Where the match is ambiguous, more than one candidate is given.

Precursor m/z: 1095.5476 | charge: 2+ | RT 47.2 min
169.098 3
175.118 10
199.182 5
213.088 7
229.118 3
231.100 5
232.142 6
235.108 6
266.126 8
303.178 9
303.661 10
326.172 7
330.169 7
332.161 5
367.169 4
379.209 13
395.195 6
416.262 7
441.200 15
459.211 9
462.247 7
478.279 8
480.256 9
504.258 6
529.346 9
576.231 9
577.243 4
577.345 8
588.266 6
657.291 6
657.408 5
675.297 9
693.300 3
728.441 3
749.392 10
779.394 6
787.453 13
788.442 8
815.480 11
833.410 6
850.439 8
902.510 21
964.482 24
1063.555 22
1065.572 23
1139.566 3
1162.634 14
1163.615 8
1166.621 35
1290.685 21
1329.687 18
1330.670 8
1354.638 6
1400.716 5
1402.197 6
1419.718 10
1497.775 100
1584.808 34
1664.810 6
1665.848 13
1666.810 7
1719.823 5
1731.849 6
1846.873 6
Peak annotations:
| m/z | ion |
|---|---|
| 175.12 | y1+ +R |
| 303.18 | y2+ +Q |
| 416.26 | y3+ +I |
| 529.35 | y4+ +L |
| 657.41 | y5+ +Q |
| 728.44 | y6+ +A |
| 815.48 | y7+ +S |
| 902.51 | y8+ +S |
| 1065.57 | y9+ +Y |
| 1166.62 | y10+ +T |
| 1329.69 | y11+ +Y |
| 1400.72 | y12+ +A |
| 1497.78 | y13+ +P |
| 749.39 | y13++ |
| 1584.81 | y14+ +S |
| 231.10 | b2+ +ET |
| 459.21 | b4+ +LD |
| 693.30 | b6+ +FS |
| 213.09 | b2-H2O+ |
| 326.17 | b3-H2O+ |
| 441.20 | b4-H2O+ |
| 588.27 | b5-H2O+ |
| 675.30 | b6-H2O+ |
| 169.10 | internal PA |
| 229.12 | internal LD |
| 235.11 | internal FS |
| 330.17 | internal TLD |
| 332.16 | internal FSP |
What it could be:
1. ETLDFSPAYTYSSAQLIQR (near certain, 99%)
Calculated monoisotopic mass: 2189.0641 Da | Bonds covered: 16 of 18

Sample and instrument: The sample was sourced from Burkholderia sp. H5.7(2011). Experimental condition: strain: SRS-46; genome: SAMN08567954; material: cells; treatment: uranyl nitrate; dose: 1000 µM uranium; time: 1 day; medium: 4 M medium with 0.04% yeast extract. Cleavage enzyme: trypsin. MS used: Q Exactive.